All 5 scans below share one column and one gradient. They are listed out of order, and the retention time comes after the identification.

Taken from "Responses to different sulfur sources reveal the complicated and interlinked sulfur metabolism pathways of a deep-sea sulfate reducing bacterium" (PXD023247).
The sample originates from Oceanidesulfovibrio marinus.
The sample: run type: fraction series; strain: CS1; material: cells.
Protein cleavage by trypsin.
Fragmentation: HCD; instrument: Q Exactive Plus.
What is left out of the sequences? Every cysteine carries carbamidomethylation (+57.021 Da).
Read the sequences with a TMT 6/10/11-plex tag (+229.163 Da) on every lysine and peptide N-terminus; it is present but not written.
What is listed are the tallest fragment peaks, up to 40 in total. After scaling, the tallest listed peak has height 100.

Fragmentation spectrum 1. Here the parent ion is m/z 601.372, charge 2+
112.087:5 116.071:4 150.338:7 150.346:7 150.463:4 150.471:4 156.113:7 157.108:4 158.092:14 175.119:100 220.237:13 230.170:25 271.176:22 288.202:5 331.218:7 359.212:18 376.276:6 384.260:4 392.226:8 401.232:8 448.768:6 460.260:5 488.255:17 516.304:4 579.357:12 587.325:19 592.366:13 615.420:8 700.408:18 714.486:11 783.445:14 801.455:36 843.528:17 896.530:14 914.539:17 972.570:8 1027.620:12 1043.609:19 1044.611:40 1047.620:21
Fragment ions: 175.119: y1, 288.202: y2, 615.420: y5, 714.486: y6, 843.528: y7, 359.212: b1, 488.255: b2, 587.325: b3, 700.408: b4, 801.455: b5, 914.539: b6, 1027.620: b7, 157.108: y1-H2O, 158.092: y1-NH3, 271.176: y2-NH3, 384.260: y3-NH3, 783.445: b5-H2O, 896.530: b6-H2O, 331.218: a1, 460.260: a2, 592.366: prec-H2O(2+), 112.087: Imm-R-NH3, 230.170: intact tag
Peptide call: EEVLTILR, 0.99
Elution time: 42.6 minutes

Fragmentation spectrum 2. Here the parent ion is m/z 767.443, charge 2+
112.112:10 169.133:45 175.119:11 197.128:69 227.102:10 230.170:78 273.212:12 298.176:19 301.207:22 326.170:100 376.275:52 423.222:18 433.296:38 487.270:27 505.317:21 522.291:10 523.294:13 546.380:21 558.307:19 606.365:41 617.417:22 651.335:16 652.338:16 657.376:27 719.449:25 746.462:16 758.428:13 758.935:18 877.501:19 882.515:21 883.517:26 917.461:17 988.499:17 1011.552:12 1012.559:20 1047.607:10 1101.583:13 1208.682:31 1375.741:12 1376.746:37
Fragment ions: 376.275: y1, 433.296: y2, 546.380: y3, 617.417: y4, 746.462: y5, 877.501: y6, 1047.607: y8, 301.207: b1, 487.270: b3, 558.307: b4, 657.376: b5, 917.461: b7, 988.499: b8, 1101.583: b9, 273.212: a1, 758.428: prec-H2O(2+), 230.170: intact tag, 758.935: prec-H2O(2+) iso1
Peptide call: AGEAVMEALGK, 0.99
Elution time: 43.0 minutes

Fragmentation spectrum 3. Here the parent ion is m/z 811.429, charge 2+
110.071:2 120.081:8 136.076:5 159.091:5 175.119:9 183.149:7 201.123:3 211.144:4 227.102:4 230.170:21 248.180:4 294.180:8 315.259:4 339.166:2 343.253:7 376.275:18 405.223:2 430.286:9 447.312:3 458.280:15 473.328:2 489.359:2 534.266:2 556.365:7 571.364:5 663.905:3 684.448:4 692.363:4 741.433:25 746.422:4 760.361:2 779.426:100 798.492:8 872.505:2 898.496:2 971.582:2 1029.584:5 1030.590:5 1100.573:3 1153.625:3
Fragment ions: 175.119: y1, 343.253: b1, 458.280: b2, 571.364: b3, 684.448: b4, 798.492: b5, 1153.625: b8, 405.223: y3-CH4SO, 534.266: y4-CH4SO, 760.361: y6-CH4SO, 1100.573: y9-CH4SO, 315.259: a1, 430.286: a2, 779.426: prec-CH4SO(2+), 120.081: Imm-F, 230.170: intact tag
Peptide call: LDILNPEEFM[Oxidation]R, 0.99
Elution time: 53.1 minutes

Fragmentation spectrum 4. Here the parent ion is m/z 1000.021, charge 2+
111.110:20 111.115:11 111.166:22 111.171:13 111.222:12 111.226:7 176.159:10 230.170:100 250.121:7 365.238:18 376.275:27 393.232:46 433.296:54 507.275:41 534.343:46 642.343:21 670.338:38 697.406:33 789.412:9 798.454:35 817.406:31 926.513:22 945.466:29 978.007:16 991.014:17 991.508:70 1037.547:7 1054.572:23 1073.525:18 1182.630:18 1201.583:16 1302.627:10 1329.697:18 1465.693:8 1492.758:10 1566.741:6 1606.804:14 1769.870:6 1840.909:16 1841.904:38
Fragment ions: 376.275: y1, 433.296: y2, 534.343: y3, 697.406: y4, 798.454: y5, 926.513: y6, 1054.572: y7, 1182.630: y8, 1329.697: y9, 1492.758: y10, 1606.804: y11, 393.232: b1, 507.275: b2, 670.338: b3, 817.406: b4, 945.466: b5, 1073.525: b6, 1201.583: b7, 1302.627: b8, 1465.693: b9, 1566.741: b10, 1037.547: y7-NH3, 365.238: a1, 642.343: a3, 789.412: a4, 991.014: prec-H2O(2+), 991.508: prec-NH3(2+), 230.170: intact tag
Peptide call: YNYFQQQTYTGK, 0.99
Elution time: 33.1 minutes

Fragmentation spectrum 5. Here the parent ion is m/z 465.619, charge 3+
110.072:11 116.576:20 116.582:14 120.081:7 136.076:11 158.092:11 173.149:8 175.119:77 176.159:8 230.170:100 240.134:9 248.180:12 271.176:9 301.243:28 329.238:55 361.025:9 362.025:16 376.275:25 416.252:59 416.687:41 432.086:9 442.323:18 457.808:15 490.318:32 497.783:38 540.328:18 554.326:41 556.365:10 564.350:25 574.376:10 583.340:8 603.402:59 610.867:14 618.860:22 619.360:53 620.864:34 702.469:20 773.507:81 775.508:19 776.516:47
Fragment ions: 175.119: y1, 564.350: y4, 416.252: b3(2+), 497.783: b4(2+), 554.326: b5(2+), 610.867: b6(2+), 158.092: y1-NH3, 271.176: y2-NH3, 136.076: Imm-Y, 230.170: intact tag
Peptide call: EKDYIIR, 0.95
Elution time: 22.7 minutes